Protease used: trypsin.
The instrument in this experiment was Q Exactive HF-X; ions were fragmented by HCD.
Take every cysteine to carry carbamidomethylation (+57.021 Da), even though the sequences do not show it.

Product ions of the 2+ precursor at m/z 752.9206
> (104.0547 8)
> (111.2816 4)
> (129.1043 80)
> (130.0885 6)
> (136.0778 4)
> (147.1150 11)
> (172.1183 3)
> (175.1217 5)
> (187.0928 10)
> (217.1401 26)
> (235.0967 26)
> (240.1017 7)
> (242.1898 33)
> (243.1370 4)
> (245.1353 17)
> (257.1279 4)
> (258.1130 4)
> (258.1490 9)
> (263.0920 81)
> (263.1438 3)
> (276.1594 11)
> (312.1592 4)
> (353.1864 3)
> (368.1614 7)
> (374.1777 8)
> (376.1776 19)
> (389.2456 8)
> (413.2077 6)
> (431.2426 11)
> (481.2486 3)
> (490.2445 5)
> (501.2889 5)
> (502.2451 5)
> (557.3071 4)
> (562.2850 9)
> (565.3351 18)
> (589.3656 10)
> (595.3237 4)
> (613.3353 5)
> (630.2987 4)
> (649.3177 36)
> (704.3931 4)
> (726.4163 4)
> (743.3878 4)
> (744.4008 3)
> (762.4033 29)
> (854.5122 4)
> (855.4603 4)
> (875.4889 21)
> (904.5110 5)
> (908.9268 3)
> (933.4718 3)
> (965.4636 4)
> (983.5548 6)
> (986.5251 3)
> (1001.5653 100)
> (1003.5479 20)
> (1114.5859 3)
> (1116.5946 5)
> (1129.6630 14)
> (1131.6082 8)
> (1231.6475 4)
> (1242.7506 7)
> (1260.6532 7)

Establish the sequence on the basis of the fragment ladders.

The precursor's neutral mass is 1503.827 Da, given m/z 752.9206 and charge 2+.

y ladder from the C-terminus, baseline water + proton = 19.018:
y1 147.1150: +128.0972 = K
y2 276.1594: +129.0444 = E
y3 389.2456: +113.0862 = L/I
y5 589.3656: +200.1200 = a gap that may be L/I + S, or T + V (this step gives no order)
y6 704.3931: +115.0275 = D
y8 904.5110: +200.1179 = a gap that may be L/I + S, or T + V (this step gives no order)
y9 1001.5653: +97.0543 = P
y10 1129.6630: +128.0977 = K
y11 1242.7506: +113.0876 = L/I
Taking the last y ion from MH+ leaves 262.08 = a gap that may be D + F, or M + M (this step gives no order)

In the b series, reading runs from the N-terminus and begins at a proton (1.007):
b2 263.0920: +262.0847 = a gap that may be D + F, or M + M (this step gives no order)
b3 376.1776: +113.0856 = L/I
b? 1116.5946: +740.4170 = unidentified residues
From the end of the b ladder to the whole peptide (MH+, less water): 370.23 = unidentified residues

That gives <gap 262.0847>LKP<gap 200.1179>D<gap 200.1200>LEK; these steps do not settle the rest. L = Leu or Ile.

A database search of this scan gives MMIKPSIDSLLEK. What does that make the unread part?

262.0847: MM, 262.081 by calculation
200.1179: SI, 200.116 by calculation
200.1200: SL, 200.116 by calculation
Total: 1503.804 Da calculated, 1503.827 Da from the precursor.

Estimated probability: 99%
Peak annotations: immonium M = 104.05 | y1-H2O = 129.10 | y1-NH3 = 130.09 | y1 = 147.12 | a2 = 235.10 | internal IK = 242.19 | internal LE = 243.14 | y2-H2O = 258.15 | b2 = 263.09 | y2 = 276.16 | b3 = 376.18 | y3 = 389.25 | internal PSID = 413.21 | y9^2+ = 501.29 | y10^2+ = 565.34 | y5 = 589.37 | y6 = 704.39 | precursor-NH3^2+ = 744.40 | y8 = 904.51 | y9-H2O = 983.55 | y9 = 1001.57 | b10 = 1116.59 | y10 = 1129.66 | y11 = 1242.75
Probably mixed in: MLEQQLLSMGQAR [z=2] - y1 = 175.12 | b2 = 245.14 | b3 = 374.18 | y4 = 431.24 | y5 = 562.29 | b5 = 630.30 | y6 = 649.32 | b6 = 743.39 | y7 = 762.40 | y8 = 875.49 | y9 = 1003.55 | y10 = 1131.61 | y11 = 1260.65